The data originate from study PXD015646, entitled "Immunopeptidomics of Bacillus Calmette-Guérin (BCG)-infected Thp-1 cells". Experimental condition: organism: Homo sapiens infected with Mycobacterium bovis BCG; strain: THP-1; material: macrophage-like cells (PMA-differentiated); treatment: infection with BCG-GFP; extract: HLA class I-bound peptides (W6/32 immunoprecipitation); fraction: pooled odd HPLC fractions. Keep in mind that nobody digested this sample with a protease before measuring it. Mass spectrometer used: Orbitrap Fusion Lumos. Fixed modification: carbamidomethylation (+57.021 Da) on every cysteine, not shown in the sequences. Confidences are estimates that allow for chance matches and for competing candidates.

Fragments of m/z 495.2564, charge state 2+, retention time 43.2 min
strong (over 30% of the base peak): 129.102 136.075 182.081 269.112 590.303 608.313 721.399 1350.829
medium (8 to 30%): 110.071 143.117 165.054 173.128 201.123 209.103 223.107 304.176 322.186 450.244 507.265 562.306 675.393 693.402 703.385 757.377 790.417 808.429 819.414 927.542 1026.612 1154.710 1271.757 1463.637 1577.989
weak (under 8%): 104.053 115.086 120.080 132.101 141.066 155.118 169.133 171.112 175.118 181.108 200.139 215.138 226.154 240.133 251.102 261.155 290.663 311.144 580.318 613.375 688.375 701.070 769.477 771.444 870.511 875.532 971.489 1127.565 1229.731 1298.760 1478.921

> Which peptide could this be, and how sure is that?
HAIQGTLSY, 99%

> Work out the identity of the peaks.
110.071	imm. H
136.075	imm. Y
173.128	LS-CO internal
181.108	a2
182.081	y1
201.123	LS internal
209.103	b2
215.138	TL internal
251.102	y2-H2O
269.112	y2
304.176	b3-H2O
322.186	b3
450.244	b4
507.265	b5
580.318	a6
590.303	b6-H2O
608.313	b6
693.402	a7
703.385	b7-H2O
721.399	b7
790.417	b8-H2O
808.429	b8

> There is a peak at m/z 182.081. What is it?
That's y1 at m/z 182.081, in other words the last residue (Y), charge 1+.

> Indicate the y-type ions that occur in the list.
y1 and y2.

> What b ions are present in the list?
b2, b3, b4, b5, b6, b7 and b8.